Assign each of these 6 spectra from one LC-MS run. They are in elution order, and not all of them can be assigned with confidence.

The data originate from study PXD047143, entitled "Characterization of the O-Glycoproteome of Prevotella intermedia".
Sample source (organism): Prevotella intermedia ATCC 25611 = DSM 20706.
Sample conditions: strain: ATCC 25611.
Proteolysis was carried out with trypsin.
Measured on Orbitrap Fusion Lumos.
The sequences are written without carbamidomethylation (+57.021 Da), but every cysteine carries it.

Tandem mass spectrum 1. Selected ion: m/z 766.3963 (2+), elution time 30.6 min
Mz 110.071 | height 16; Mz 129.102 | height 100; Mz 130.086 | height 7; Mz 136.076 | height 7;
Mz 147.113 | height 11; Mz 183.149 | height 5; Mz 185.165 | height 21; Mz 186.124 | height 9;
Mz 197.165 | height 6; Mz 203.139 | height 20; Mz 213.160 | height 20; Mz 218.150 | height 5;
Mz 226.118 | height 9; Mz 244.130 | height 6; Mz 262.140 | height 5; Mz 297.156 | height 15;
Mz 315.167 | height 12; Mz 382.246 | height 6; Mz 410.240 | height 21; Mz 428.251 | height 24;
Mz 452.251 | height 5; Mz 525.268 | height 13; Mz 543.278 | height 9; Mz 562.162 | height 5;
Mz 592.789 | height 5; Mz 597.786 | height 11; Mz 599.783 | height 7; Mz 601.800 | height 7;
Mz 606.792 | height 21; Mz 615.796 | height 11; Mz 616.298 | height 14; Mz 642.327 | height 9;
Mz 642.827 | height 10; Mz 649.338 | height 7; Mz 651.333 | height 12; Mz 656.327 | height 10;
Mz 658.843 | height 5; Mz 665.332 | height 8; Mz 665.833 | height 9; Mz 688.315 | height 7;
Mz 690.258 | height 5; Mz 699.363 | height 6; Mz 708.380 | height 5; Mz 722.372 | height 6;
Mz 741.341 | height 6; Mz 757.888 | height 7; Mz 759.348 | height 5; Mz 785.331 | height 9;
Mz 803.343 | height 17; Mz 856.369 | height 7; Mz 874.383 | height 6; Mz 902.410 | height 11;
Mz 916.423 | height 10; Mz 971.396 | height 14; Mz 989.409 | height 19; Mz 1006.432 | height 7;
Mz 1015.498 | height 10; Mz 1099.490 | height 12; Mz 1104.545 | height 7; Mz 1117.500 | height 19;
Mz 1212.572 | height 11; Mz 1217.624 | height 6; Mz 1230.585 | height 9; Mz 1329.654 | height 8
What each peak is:
203.139 y_2
1104.545 y_10
1217.624 y_11
315.167 b_3
428.251 b_4
543.278 b_5
759.348 b_7
874.383 b_8
989.409 b_9
1117.500 b_10
1230.585 b_11
615.796 b_11++
1329.654 b_12
665.332 b_12++
297.156 b_3-H2O
410.240 b_4-H2O
525.268 b_5-H2O
741.341 b_7-H2O
856.369 b_8-H2O
971.396 b_9-H2O
1099.490 b_10-H2O
1212.572 b_11-H2O
606.792 b_11-H2O++
656.327 b_12-H2O++
757.888 prec-NH3++
185.165 internal-IV-CO
186.124 internal-GK
213.160 internal-IV
244.130 internal-DK
616.298 b_11++ 13C
665.833 b_12++ 13C
Candidates:
1. EGKIN(+0.98)SEDDKIVLA (prob. 99%)
Intensity explained: 52% | Backbone bonds with an ion: 9 of 13 | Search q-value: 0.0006

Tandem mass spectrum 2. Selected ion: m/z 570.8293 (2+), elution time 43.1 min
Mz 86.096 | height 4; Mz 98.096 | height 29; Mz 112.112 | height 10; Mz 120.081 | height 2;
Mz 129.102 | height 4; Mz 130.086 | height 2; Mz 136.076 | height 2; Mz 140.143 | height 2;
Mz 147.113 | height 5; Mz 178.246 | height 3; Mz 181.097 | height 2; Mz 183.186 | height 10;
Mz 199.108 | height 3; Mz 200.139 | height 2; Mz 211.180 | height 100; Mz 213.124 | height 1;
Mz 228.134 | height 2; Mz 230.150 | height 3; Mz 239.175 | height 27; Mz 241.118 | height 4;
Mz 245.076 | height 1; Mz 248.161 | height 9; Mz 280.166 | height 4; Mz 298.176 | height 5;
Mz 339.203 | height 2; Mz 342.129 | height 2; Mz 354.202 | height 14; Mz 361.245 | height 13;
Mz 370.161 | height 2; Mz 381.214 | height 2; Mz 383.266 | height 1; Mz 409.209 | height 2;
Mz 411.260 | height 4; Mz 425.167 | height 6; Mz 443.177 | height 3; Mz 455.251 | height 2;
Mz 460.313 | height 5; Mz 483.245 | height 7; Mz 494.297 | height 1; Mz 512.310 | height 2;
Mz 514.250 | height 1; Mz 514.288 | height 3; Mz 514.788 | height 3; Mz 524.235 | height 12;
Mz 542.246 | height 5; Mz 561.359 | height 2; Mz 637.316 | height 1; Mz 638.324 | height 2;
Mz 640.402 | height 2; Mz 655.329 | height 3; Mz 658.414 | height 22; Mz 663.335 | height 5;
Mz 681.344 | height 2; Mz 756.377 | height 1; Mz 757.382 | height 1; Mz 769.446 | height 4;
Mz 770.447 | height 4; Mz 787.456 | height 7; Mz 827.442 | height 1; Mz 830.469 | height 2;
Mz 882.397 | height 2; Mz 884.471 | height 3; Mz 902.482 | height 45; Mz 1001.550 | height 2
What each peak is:
147.113 y_1
248.161 y_2
361.245 y_3
460.313 y_4
561.359 y_5
658.414 y_6
787.456 y_7
902.482 y_8
1001.550 y_9
239.175 b_2
354.202 b_3
483.245 b_4
681.344 b_6
129.102 y_1-H2O
130.086 y_1-NH3
230.150 y_2-H2O
640.402 y_6-H2O
769.446 y_7-H2O
884.471 y_8-H2O
663.335 b_6-H2O
112.112 a_1
211.180 a_2
455.251 a_4
181.097 internal-PT-H2O
199.108 internal-PT
245.076 internal-DE
280.166 internal-PTV-H2O
298.176 internal-PTV
342.129 internal-DEP
411.260 internal-PTVL
443.177 internal-DEPT
512.310 internal-PTVLT
86.096 imm L/I
Candidates:
1. (+26.02)-IVDEPTVLTK (prob. 85%)
Intensity explained: 74% | Backbone bonds with an ion: 9 of 9 | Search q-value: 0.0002

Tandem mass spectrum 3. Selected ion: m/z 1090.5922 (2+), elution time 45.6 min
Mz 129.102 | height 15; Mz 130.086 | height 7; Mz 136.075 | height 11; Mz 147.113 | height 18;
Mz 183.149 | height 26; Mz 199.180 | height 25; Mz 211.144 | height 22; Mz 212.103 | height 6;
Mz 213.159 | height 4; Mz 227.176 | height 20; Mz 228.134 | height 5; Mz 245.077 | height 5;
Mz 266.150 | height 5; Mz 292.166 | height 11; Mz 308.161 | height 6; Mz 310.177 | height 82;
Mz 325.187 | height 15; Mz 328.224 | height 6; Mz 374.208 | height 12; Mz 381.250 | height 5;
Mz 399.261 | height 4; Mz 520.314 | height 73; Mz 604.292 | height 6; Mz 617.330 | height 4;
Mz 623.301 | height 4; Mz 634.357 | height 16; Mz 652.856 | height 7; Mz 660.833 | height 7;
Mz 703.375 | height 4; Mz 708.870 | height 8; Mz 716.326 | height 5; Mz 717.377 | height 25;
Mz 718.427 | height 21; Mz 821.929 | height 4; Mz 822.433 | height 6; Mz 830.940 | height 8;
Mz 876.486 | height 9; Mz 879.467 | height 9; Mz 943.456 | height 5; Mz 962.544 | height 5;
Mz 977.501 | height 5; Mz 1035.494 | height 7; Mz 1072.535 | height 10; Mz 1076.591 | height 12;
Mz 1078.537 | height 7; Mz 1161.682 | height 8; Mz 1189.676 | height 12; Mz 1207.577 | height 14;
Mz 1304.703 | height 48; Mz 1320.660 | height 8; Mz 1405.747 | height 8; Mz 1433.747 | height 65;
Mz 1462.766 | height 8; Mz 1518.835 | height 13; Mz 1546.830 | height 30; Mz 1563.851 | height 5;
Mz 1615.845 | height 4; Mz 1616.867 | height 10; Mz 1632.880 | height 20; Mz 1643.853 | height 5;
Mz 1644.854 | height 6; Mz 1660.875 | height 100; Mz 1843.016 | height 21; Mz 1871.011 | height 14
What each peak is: no assignments
Candidates: unassigned

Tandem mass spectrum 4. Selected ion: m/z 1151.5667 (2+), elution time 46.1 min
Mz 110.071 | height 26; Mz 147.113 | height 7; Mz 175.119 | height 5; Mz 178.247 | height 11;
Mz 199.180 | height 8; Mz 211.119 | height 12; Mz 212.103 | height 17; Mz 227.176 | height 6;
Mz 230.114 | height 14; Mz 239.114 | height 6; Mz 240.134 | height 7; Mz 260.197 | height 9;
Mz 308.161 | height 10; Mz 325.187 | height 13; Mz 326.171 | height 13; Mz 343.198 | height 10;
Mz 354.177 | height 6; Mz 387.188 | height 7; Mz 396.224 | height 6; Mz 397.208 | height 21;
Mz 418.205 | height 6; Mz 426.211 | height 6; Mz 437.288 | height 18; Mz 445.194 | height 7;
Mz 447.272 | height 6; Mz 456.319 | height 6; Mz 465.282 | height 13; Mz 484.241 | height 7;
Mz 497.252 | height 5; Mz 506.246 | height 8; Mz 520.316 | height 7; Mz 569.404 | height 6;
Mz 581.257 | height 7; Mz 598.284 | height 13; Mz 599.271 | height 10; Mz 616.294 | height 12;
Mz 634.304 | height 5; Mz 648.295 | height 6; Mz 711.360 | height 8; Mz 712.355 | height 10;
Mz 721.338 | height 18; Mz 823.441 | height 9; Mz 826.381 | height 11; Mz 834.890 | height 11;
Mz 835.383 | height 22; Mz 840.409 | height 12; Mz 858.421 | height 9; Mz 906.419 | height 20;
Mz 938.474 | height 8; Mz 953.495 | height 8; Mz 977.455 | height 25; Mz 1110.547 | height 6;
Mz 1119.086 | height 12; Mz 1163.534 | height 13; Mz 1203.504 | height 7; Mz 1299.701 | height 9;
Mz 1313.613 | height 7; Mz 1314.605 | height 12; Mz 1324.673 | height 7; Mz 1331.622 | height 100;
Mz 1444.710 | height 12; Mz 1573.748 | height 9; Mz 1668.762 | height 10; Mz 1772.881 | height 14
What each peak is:
147.113 y_1
506.246 y_4
634.304 y_5
721.338 y_6
835.383 y_7
906.419 y_8
977.455 y_9
1163.534 y_10
1331.622 y_12
1444.710 y_13
1573.748 y_14
230.114 b_2
343.198 b_3
616.294 b_6
858.421 b_8
1313.613 y_12-H2O
1314.605 y_12-NH3
212.103 b_2-H2O
325.187 b_3-H2O
326.171 b_3-NH3
396.224 b_4-H2O
397.208 b_4-NH3
484.241 b_5-NH3
598.284 b_6-H2O
599.271 b_6-NH3
712.355 b_7-NH3
840.409 b_8-H2O
953.495 b_9-H2O
387.188 internal-LASD
426.211 internal-PAWA
445.194 internal-SDIE
497.252 internal-PAWAA
Candidates:
1. QTLASDIEIPAWAANSQSE(+14.02)EK (prob. 45%)
2. QTLASDIEIPAWAANSQSEE(+14.02)K (prob. 45%)
Same sequence; the site is what is uncertain.

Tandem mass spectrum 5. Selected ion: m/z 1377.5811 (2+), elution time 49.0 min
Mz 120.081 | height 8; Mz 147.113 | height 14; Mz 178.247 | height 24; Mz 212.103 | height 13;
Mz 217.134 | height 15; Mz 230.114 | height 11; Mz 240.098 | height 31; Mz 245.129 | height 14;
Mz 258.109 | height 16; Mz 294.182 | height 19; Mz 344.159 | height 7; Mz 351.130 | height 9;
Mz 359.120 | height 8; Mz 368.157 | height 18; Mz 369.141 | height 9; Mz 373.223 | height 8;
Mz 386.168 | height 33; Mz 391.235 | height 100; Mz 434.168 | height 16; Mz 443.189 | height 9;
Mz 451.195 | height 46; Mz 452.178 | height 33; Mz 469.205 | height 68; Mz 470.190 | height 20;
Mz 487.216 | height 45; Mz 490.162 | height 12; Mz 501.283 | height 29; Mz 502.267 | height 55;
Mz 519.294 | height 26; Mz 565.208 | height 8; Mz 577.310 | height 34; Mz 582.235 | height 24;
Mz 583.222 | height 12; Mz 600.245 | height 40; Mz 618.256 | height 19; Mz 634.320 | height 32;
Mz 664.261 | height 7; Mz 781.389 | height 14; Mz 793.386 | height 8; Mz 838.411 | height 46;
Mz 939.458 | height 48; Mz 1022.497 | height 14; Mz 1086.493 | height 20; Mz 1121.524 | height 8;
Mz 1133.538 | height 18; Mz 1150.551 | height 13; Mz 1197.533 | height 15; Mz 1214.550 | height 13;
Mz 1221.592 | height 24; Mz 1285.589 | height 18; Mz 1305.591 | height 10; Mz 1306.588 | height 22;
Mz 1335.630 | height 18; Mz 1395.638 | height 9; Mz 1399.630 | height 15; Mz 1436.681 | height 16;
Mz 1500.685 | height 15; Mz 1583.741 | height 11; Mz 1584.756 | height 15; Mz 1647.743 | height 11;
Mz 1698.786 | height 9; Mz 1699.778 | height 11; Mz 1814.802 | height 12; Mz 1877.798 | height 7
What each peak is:
147.113 y_1
294.182 y_2
391.235 y_3
519.294 y_4
634.320 y_5
781.389 y_6
838.411 y_7
939.458 y_8
1086.493 y_9
1214.550 y_10
1285.589 y_11
1399.630 y_12
1500.685 y_13
1647.743 y_14
1877.798 y_16
258.109 b_2
386.168 b_3
487.216 b_4
618.256 b_5
373.223 y_3-H2O
501.283 y_4-H2O
502.267 y_4-NH3
1022.497 y_9-CH4SO
1150.551 y_10-CH4SO
1197.533 y_10-NH3
1221.592 y_11-CH4SO
1335.630 y_12-CH4SO
1436.681 y_13-CH4SO
1583.741 y_14-CH4SO
1698.786 y_15-CH4SO
240.098 b_2-H2O
368.157 b_3-H2O
369.141 b_3-NH3
469.205 b_4-H2O
470.190 b_4-NH3
600.245 b_5-H2O
230.114 a_2
217.134 internal-PF-CO
245.129 internal-PF
344.159 internal-NQT
359.120 internal-QDD
434.168 internal-QM(+15.99)TG
490.162 internal-MQDD
120.081 imm F
1584.756 y_14-CH4SO 13C
1699.778 y_15-CH4SO 13C
Candidates:
1. (+42.01)-TNQTMMQDDFTNAQM(+15.99)TGFDQPFK (prob. 90%)
Intensity explained: 77% | Backbone bonds with an ion: 19 of 22 | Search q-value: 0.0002

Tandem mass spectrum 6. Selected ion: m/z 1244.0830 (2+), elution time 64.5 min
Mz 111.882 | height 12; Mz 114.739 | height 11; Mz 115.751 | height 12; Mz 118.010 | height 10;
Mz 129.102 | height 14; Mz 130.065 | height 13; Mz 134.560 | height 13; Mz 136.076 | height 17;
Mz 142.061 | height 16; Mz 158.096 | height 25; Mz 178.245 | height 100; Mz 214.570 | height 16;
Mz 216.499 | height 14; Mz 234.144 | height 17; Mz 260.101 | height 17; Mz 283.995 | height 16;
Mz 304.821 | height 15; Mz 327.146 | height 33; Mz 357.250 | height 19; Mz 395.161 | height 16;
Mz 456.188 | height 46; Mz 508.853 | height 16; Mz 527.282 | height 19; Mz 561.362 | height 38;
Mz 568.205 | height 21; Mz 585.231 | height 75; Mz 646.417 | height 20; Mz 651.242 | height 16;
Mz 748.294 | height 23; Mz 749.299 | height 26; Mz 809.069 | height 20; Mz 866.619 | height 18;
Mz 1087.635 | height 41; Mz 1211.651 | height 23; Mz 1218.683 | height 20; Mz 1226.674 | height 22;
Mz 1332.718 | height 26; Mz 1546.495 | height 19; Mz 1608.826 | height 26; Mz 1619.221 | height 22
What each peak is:
234.144 y_2
561.362 y_5
1087.635 y_11
1218.683 y_12
1332.718 y_13
1608.826 y_15
327.146 b_2
456.188 b_3
585.231 b_4
748.294 b_5
129.102 y_1-H2O
568.205 b_4-NH3
527.282 internal-PTSAAV
136.076 imm Y
Candidates:
1. (+26.02)-NWEEYMFENMPTSAAVTLLSK (prob. 85%)
Intensity explained: 44% | Backbone bonds with an ion: 10 of 20 | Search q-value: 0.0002